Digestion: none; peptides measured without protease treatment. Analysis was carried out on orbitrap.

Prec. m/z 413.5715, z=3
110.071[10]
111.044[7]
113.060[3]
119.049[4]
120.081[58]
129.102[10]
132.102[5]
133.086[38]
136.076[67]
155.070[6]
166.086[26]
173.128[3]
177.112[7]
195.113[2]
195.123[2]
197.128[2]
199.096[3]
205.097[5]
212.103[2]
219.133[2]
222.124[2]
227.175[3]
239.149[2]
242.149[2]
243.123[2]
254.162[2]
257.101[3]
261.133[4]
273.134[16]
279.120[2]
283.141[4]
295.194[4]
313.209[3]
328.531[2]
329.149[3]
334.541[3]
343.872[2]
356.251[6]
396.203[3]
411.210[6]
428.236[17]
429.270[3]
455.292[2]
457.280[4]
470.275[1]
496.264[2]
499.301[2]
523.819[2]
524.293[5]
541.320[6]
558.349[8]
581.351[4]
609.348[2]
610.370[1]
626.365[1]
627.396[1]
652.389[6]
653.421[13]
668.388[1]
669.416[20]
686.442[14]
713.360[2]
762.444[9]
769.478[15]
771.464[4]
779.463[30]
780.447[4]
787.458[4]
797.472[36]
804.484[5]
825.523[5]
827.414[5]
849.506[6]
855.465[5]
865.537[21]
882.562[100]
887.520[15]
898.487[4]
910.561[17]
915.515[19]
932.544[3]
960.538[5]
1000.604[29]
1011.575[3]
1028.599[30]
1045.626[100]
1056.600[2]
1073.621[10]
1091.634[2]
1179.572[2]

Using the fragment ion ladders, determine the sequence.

The 3+ precursor ion, m/z 413.5715, has neutral mass 1237.693 Da.

The b-ion series, read from the N-terminus, with a start of 1.007 (one proton):
b2 313.209: +312.202 = maybe R + R
b3 428.236: +115.027 = D
b4 541.320: +113.084 = L/I
b5 669.416: +128.096 = K
b6 797.472: +128.056 = Q
b7 910.561: +113.089 = L/I
b8 1073.621: +163.060 = Y
Remaining mass between the last b ion and MH+ - H2O: 147.07 = F

What the steps support is <312.202>DLKQLYF; they leave the rest open. Read L as L or I.

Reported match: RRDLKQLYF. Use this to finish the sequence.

The gap of 312.202 is RR, calculated 312.202.
Total: 1237.693 Da calculated, 1237.693 Da from the precursor.

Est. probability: 0.99
Annotation: {"F immonium": 120.081, "Y immonium": 136.076, "y1": 166.086, "b2": 313.209, "y2": 329.149, "b3-NH3": 411.210, "b3": 428.236, "b4-NH3": 524.293, "b4": 541.320, "b5-NH3": 652.389, "b5": 669.416, "a6": 769.478, "b6-H2O": 779.463, "b6-NH3": 780.447, "b6": 797.472, "a7": 882.562, "b7": 910.561, "a8": 1045.626, "b8-NH3": 1056.600, "b8": 1073.621}